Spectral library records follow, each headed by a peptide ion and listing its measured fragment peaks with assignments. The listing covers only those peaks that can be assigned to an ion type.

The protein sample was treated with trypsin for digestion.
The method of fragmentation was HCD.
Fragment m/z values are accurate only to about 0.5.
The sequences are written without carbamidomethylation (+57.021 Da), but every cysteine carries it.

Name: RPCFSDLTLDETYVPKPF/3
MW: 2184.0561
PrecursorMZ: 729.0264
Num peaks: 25
226.22 87 a(2)
254.24 8 b(2)
263.21 100 y(2)
391.27 8 y(3)
488.38 36 y(4)
587.50 18 y(5)
588.47 6 y(5) M+1
603.31 5 b(10) 2+
746.40 4 b(6)-NH3
750.46 6 y(6)
763.49 67 b(6)
764.45 33 b(6) M+1
876.56 19 b(7)
877.53 12 b(7) M+1
949.65 13 a(8)
959.60 45 b(8)-H2O
977.61 37 b(8)
978.58 28 b(8) M+1
1062.72 11 a(9)
1090.76 18 b(9)
1091.72 7 b(9) M+1
1205.74 17 b(10)
1206.76 13 b(10) M+1
1417.84 7 b(12)-H2O
1418.85 6 b(12)-H2O M+1
Estimated confidence: 99%